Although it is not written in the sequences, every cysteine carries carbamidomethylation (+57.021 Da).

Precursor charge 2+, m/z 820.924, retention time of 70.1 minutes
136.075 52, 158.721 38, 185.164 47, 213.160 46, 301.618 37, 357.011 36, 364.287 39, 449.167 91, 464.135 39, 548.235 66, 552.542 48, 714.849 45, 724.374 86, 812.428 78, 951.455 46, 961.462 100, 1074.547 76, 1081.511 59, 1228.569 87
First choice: LVSLFQDNPDHSIR
Confidence: 0.90
Alternatives: none found
Molecular formula: C72H113N21O23
Explained intensity: 33%
Backbone bonds with an ion: 4 of 13
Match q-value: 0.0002
Protein match: Uncharacterized sugar epimerase YhfK (yhfK, O07609)
Location: 16-29
Measured neutral mass: 1639.833 Da
Order not fixed by the main ion series: L1-V2, S3-L4, Q6-N8, P9-R14
Marked peaks:
mz,ion
185.164,a2
213.160,b2
714.849,y12^2+
724.374,y6
1081.511,y9
1228.569,y10

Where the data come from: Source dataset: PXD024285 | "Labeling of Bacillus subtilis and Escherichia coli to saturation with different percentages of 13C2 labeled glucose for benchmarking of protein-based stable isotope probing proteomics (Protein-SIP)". The study covers Escherichia coli and Bacillus subtilis subsp. subtilis 6051-HGW. Sample conditions: strain: ATCC 6051; material: cells; medium: Bacillus minimal medium with glucose; treatment: glucose-2-13C labeling; dose: 0% 13C2 glucose (natural abundance). The enzyme used for digestion was trypsin. Run on Q Exactive Plus, fragmented with HCD.